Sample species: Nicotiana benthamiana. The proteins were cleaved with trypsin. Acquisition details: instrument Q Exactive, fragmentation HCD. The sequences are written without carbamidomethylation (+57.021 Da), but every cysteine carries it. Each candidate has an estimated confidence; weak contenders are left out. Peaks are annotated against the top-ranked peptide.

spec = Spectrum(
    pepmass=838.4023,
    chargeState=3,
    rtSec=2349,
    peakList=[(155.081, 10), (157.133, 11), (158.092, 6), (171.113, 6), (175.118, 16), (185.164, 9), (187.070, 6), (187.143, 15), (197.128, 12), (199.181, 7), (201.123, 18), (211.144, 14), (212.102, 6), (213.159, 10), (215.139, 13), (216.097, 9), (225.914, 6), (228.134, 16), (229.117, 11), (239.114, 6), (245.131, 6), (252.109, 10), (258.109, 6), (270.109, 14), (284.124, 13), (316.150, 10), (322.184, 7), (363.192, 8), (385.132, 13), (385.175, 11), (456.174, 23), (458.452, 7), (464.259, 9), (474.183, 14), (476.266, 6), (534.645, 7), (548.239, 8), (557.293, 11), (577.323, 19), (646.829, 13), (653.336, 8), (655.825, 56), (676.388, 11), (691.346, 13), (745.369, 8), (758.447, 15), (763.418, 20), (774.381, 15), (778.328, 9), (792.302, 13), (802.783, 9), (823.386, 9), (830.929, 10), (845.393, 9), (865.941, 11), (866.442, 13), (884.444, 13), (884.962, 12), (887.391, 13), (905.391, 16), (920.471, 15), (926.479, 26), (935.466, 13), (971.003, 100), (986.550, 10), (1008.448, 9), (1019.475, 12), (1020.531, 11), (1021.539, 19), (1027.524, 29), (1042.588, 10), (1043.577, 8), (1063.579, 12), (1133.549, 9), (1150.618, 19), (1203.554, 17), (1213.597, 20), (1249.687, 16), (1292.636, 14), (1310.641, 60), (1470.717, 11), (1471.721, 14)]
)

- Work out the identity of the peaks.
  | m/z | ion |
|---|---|
| 201.123 | b2 |
| 284.124 | internal PGE |
| 363.192 | y3 |
| 476.266 | y4 |
| 548.239 | b5 |
| 577.323 | y5 |
| 646.829 | y12-H2O²⁺ |
| 655.825 | y12²⁺ |
| 676.388 | y6 |
| 691.346 | y13²⁺ |
| 763.418 | y7 |
| 792.302 | b7 |
| 887.391 | b8-H2O |
| 905.391 | b8 |
| 926.479 | y8 |
| 1027.524 | y9 |
| 1203.554 | b11 |
| 1213.597 | y11 |
| 1292.636 | y12-H2O |
| 1310.641 | y12 |

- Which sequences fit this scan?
  1. ISMSEEDLLNAPGETYSVTLSEK: high